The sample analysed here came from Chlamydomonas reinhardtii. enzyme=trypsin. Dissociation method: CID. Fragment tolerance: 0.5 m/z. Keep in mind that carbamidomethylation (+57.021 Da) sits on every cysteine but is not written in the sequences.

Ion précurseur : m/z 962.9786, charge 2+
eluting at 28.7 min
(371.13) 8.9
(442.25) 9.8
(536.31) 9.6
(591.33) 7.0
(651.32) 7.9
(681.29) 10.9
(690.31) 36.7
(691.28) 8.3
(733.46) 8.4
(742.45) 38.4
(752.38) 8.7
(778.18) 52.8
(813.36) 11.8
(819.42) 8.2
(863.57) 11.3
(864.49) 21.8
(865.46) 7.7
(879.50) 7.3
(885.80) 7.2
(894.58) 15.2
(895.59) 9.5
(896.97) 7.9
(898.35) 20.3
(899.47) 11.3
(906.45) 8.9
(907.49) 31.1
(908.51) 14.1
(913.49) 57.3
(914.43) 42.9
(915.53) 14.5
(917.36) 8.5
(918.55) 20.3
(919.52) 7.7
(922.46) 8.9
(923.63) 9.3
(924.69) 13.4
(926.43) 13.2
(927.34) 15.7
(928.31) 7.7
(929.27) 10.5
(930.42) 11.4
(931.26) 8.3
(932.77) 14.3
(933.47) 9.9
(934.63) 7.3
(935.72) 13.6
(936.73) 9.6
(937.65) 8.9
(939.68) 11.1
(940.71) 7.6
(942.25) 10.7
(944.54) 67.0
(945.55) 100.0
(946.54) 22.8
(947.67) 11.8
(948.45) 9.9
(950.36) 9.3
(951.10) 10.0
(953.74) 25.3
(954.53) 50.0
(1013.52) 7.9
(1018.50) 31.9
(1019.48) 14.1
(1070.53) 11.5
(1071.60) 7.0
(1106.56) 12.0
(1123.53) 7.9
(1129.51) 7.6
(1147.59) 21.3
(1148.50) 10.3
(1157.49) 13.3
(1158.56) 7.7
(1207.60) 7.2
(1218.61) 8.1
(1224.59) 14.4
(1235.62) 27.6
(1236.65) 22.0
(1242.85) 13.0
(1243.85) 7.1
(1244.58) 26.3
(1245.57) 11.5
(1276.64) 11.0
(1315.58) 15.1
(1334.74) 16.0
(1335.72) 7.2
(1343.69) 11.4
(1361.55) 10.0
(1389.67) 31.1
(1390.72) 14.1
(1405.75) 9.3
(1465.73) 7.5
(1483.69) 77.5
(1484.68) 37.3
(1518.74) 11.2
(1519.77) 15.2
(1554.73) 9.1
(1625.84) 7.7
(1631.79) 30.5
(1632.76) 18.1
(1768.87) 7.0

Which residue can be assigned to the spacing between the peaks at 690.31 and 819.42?
Peak-to-peak difference 129.11; matches glutamate (E), residue mass 129.04.

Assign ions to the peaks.
y6 at 591.33, y7 +V at 690.31, y8 +E at 819.42, y10 +AQ at 1018.50, y11 +E at 1147.59, y12 +E at 1276.64, y13 +L at 1389.67, y14 +E at 1518.74, y15 +L at 1631.79, y16²⁺ +R at 894.58, b4 at 536.31, b7 +LEE at 907.49, b9 +AQ at 1106.56, b10 +E at 1235.62, b11 +V at 1334.74, b12 +A at 1405.75, b13 +N at 1519.77, y9-NH3 at 930.42, y11-H2O at 1129.51, b10-NH3 at 1218.61, a7 at 879.50, a10 at 1207.60, y7 13C at 691.28, b7 13C at 908.51, y9-NH3 13C at 931.26, y10 13C at 1019.48, y11 13C at 1148.50, b10 13C at 1236.65, b11 13C at 1335.72, y13 13C at 1390.72, y15 13C at 1632.76

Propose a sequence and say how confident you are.
1. HRLELEEAQEVANSSGR	very high

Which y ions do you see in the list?
y6, y7, y8, y10, y11, y12, y13, y14, y15 and y16.